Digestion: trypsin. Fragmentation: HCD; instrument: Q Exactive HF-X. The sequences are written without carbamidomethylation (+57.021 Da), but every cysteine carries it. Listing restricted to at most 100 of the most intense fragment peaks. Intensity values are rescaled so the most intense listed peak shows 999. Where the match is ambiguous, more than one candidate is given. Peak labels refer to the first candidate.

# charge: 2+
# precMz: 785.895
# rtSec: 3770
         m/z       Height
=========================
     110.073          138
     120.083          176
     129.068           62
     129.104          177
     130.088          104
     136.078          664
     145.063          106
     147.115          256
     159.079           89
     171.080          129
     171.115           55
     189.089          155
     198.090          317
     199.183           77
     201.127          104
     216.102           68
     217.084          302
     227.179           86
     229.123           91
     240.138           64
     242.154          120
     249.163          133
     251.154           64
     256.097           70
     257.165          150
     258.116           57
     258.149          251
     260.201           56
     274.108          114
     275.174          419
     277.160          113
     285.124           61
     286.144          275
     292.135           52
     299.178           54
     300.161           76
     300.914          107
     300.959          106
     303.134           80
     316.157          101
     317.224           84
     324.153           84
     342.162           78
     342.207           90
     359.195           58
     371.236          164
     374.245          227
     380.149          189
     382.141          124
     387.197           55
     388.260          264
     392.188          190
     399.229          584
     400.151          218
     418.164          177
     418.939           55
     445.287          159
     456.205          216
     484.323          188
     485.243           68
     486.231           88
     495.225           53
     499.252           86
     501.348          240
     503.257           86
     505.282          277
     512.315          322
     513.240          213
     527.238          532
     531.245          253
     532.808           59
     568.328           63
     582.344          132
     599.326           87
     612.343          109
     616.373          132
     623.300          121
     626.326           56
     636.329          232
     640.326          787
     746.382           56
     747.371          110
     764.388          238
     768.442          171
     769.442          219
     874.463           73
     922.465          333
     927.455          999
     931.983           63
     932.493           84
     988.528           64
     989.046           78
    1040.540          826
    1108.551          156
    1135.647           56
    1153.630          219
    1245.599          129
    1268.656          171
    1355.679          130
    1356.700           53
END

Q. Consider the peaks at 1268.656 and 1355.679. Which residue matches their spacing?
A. Measured gap 87.023 versus residue mass 87.032: a match to serine (S).

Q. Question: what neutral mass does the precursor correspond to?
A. Computed: 1569.775 Da. Method: (m/z − 1.00728) × 2.

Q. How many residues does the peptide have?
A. Residue count: 15.

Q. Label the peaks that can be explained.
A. {"120.083": "imm F", "129.104": "y1-H2O", "130.088": "y1-NH3", "145.063": "b2", "147.115": "y1", "198.090": "b3-H2O", "216.102": "b3", "256.097": "int ASD-H2O", "260.201": "y2", "274.108": "int ASD", "285.124": "b4-H2O", "303.134": "b4", "316.157": "int SDI", "317.224": "y3", "342.207": "int DII", "374.245": "y4", "400.151": "b5-H2O", "418.164": "b5", "505.282": "y5", "513.240": "b6-H2O", "531.245": "b6", "626.326": "b7-H2O", "927.455": "y8", "1040.540": "y9", "1153.630": "y10", "1268.656": "y11", "1355.679": "y12"}

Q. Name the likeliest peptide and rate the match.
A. GSASDIIFQM(ox)MGGLK, 95%

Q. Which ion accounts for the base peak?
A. m/z 927.455 corresponds to y8, i.e. the last 8 residues (FQMMGGLK), charge 1+.